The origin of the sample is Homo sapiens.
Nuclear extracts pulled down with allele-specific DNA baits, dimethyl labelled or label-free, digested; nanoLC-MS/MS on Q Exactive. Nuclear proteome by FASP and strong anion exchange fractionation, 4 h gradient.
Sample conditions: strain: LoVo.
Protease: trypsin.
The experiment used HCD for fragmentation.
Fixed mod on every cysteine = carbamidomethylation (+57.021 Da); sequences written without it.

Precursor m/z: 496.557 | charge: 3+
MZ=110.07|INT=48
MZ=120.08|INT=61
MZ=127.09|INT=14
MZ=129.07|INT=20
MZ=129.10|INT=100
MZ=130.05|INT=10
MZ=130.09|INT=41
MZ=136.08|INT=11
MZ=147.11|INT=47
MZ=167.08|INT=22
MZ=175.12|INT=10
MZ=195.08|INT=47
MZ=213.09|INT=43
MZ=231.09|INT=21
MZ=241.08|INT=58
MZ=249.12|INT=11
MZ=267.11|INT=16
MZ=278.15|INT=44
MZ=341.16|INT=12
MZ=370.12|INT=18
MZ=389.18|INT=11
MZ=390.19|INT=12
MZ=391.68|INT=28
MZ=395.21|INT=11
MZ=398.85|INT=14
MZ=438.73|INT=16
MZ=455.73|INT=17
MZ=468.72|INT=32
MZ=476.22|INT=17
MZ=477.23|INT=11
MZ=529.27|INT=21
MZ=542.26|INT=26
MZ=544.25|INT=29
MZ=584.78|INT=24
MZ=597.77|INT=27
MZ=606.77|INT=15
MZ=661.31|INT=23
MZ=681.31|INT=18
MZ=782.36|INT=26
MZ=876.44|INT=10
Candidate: (carb)-EEEFKTHHEMK 0.99
Calculated mass: 1486.6511 Da; Species: Homo sapiens; Measured neutral mass: 1486.649 Da; Order taken from the database: E1-E3, H8-E9
Annotated peaks:
110.07  Imm-H
120.08  Imm-F
129.10  y1-H2O+
130.09  y1-NH3+
147.11  y1+
267.11  internal-HE
278.15  y2+
341.16  y5++
389.18  y3-H2O+
391.68  y6++
455.73  y7++
529.27  y8++
544.25  y4+
584.78  y9-H2O++
681.31  y5+
782.36  y6+